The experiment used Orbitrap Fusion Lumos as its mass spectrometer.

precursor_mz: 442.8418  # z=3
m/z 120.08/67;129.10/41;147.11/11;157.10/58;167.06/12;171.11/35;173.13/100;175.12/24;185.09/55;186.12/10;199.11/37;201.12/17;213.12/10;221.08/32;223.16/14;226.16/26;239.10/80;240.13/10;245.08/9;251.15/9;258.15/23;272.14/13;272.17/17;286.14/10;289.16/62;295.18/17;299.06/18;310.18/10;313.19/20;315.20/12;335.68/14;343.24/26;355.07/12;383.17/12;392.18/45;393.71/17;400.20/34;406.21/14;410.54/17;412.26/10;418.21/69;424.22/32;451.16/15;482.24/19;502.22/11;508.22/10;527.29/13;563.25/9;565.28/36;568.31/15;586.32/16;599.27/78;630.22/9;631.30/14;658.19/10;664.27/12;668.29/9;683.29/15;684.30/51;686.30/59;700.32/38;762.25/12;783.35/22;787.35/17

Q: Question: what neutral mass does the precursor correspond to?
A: Neutral mass: 1325.504 Da; formula: (m/z − 1.00728) × 3.

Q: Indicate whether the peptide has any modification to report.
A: Yes: phosphorylation on S4.

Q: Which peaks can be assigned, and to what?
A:
| m/z | ion |
|---|---|
| 120.08 | imm. F |
| 175.12 | y(1)+ |
| 186.12 | a(2)+ |
| 272.14 | y(2)-NH3+ |
| 289.16 | y(2)+ |
| 400.20 | y(3)-H2O+ |
| 418.21 | y(3)+ |
| 508.22 | y(8)-H3PO4++ |
| 565.28 | y(4)+ |
| 664.27 | b(6)-H3PO4+ |
| 762.25 | b(6)+ |

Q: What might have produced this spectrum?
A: NVHS(ph)EDFENR 99%

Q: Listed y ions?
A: y1, y2, y3 and y4.